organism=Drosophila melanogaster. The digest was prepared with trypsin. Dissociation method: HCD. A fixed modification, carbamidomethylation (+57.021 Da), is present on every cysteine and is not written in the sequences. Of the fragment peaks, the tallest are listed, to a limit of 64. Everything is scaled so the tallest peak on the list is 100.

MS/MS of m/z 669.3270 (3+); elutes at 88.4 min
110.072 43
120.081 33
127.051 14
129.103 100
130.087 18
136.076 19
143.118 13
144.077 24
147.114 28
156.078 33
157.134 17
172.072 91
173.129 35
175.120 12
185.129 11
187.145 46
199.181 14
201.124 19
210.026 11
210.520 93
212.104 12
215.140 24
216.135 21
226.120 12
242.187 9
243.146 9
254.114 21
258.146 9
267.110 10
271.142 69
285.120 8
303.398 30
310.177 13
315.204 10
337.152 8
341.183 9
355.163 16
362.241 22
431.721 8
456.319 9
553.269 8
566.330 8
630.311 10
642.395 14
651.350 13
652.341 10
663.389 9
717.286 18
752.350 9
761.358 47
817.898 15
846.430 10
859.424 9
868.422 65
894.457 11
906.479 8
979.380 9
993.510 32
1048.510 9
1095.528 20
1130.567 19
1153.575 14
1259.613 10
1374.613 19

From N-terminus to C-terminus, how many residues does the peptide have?
Its length is 18 residues.

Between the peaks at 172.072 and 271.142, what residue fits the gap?
Here the gap is 99.070, a match for valine (V) with its residue mass of 99.068.

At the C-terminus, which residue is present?
Residue: lysine (K).

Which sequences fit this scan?
* NGVTLFDEHSNEMGISKK	very high

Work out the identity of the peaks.
147.11 (y1 +K), 362.24 (y3 +SK), 663.39 (y6 +MGI), 906.48 (y8 +NE), 993.51 (y9 +S), 1130.57 (y10 +H), 1259.61 (y11 +E), 630.31 (y11++), 761.36 (y13++ +FD), 817.90 (y14++ +L), 868.42 (y15++ +T), 172.07 (b2 +NG), 271.14 (b3 +V), 129.10 (y1-H2O), 130.09 (y1-NH3), 752.35 (y13-H2O++), 859.42 (y15-H2O++), 254.11 (b3-NH3), 355.16 (b4-NH3), 144.08 (a2), 243.15 (a3), 173.13 (VT-CO internal), 187.15 (TL-CO internal), 201.12 (VT internal), 215.14 (TL internal), 216.14 (SK internal), 258.15 (GVT internal), 267.11 (EH internal), 110.07 (imm. H), 120.08 (imm. F)

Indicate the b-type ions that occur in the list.
b2 and b3.